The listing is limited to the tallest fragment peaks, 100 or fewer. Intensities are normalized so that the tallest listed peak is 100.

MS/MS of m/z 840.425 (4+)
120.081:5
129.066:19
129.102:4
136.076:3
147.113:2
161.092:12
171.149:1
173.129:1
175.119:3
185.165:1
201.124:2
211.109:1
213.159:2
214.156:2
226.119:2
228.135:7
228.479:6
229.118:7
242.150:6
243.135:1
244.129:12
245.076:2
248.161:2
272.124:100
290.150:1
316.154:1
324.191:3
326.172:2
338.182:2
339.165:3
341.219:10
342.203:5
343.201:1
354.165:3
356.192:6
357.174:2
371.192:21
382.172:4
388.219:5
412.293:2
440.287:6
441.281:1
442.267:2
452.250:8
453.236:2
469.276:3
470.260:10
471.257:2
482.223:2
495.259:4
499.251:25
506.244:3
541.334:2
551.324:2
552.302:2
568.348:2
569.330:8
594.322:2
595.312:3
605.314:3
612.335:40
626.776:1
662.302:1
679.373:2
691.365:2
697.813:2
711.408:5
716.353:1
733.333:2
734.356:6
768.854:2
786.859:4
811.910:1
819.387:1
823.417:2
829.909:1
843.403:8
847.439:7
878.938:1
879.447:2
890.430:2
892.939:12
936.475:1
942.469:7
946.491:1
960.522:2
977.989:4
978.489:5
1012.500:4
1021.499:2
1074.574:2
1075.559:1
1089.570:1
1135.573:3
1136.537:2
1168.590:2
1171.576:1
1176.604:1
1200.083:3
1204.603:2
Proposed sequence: AVSRYPEM[Oxidation]LQEHDLVVASLDELLEVEETK, probability 99%
Calculated monoisotopic mass: 3357.6650 Da; Protein's organism: Homo sapiens; Precursor neutral mass: 3357.671 Da; Order not fixed by the main ion series: A1-D13
Fragment assignments:
129.102 y1-H2O+
136.076 immonium Y
147.113 y1+
248.161 y2+
506.244 y4+
605.314 y5+
716.353 y6-H2O+
734.356 y6+
786.859 b13++
843.403 b14++
847.439 y7+
892.939 b15++
942.469 b16++
960.522 y8+
977.989 b17++
978.489 b17++ 13C
1012.500 b18-H2O++
1021.499 b18++
1075.559 y19-H2O++
1089.570 y9+
1135.573 b20++
1200.083 b21++
1204.603 y10+

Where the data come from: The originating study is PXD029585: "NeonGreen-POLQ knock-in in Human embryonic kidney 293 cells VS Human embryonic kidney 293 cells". The sample comes from Homo sapiens. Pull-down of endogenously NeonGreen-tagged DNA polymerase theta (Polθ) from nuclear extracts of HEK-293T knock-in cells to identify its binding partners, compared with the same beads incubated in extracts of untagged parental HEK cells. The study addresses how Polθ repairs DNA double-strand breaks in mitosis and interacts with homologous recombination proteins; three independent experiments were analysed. Recorded for this sample: strain: HEK-293T; material: nuclear extract; extract: mNeonGreen-Trap immunoprecipitation. For digestion, trypsin was used. The instrument was Orbitrap Exploris 480, and the fragmentation method was HCD.